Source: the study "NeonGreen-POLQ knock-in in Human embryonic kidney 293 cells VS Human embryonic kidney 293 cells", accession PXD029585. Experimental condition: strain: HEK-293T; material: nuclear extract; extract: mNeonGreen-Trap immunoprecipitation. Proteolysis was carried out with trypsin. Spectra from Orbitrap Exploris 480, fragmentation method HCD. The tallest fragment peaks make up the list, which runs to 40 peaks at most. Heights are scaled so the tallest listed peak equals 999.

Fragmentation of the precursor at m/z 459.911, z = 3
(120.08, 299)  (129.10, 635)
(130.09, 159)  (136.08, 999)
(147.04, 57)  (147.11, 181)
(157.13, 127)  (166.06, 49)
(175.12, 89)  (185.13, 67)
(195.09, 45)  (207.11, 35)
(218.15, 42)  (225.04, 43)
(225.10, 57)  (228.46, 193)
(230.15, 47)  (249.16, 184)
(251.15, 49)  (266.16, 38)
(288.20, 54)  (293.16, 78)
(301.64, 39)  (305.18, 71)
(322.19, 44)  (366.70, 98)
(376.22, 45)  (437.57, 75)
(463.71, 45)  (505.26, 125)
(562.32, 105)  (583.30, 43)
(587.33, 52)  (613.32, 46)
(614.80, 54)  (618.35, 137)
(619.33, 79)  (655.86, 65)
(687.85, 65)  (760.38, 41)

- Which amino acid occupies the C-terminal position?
  Lysine, symbol K.

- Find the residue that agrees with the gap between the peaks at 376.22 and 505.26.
  The gap amounts to 129.04; the matching residue is glutamate (E) at residue mass 129.04.

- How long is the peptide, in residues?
  12 amino acid residues.

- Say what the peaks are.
  y1 (147.11); y2 (218.15); y3 (305.18); y4 (376.22); y5 (505.26); y6 (618.35); b2 (266.16); b5 (613.32); b6 (760.38); y1-H2O (129.10); y1-NH3 (130.09); imm F (120.08)

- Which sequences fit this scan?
    KHSM(ox)LFIEASAK - firm, 99%

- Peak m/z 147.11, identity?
  m/z 147.11 = y1; the last residue (K), charge 1+.

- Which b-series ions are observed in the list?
  b2, b5 and b6.